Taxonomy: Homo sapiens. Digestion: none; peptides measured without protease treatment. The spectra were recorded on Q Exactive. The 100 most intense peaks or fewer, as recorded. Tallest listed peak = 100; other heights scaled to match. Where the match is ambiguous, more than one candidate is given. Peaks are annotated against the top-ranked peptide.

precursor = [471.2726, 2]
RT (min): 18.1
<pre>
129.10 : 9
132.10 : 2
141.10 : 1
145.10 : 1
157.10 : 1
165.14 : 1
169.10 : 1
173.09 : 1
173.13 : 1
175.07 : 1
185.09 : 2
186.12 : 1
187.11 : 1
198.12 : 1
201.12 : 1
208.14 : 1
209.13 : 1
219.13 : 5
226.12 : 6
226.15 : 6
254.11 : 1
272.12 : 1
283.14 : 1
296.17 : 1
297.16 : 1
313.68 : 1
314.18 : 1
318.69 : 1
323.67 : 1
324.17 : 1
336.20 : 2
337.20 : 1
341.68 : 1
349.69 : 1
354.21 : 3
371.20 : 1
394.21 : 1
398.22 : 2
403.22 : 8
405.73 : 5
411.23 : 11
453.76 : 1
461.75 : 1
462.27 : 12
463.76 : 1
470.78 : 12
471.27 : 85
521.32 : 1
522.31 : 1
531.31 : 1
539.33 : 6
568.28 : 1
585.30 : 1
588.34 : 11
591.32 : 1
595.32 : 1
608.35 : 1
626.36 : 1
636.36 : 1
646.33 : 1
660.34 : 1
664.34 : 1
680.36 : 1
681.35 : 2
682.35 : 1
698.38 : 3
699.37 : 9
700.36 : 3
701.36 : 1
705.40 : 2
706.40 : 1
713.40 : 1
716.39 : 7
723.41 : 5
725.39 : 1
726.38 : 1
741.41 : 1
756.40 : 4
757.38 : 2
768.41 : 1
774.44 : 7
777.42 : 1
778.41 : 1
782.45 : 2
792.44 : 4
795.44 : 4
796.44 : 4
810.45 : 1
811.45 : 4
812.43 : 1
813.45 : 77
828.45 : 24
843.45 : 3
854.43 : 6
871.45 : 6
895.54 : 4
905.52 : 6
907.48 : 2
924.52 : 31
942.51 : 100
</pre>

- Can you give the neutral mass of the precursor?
  940.531 Da, where the mass equals 2 times (m/z − 1.00728).

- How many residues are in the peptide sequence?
  It contains 9 residues.

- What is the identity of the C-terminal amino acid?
  That is leucine or isoleucine (L/I).

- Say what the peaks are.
  132.10 (y1 +L), 219.13 (y2 +S), 403.22 (y4 +PS), 531.31 (y5 +K), 588.34 (y6 +G), 716.39 (y7 +Q), 813.45 (y8 +P), 226.15 (b2 +KP), 354.21 (b3 +Q), 411.23 (b4 +G), 539.33 (b5 +K), 318.69 (b6++ +P), 723.41 (b7 +S), 810.45 (b8 +S), 405.73 (b8++), 201.12 (y2-H2O), 698.38 (y7-H2O), 699.37 (y7-NH3), 349.69 (y7-H2O++), 795.44 (y8-H2O), 398.22 (y8-H2O++), 208.14 (b2-H2O), 209.13 (b2-NH3), 336.20 (b3-H2O), 394.21 (b4-NH3), 521.32 (b5-H2O), 522.31 (b5-NH3), 705.40 (b7-H2O), 792.44 (b8-H2O), 782.45 (a8), 462.27 (parent-H2O++), 471.27 (parent++), 157.10 (int. PS-CO), 175.07 (int. SS), 185.09 (int. PS), 186.12 (int. GK), 198.12 (int. PQ-CO), 226.12 (int. PQ), 254.11 (int. PSS-H2O), 272.12 (int. PSS), 283.14 (int. PQG), 314.18 (int. QGK), 595.32 (int. PQGKPS)

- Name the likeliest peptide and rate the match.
  KPQGKPSSL
Est. probability: 99%

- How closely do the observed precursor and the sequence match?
  The calculated m/z is 471.2744, so the error is -3.7 ppm.

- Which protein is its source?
  Mediator of RNA polymerase II transcription subunit 1 (MED1, Q15648), residues 1173 to 1181.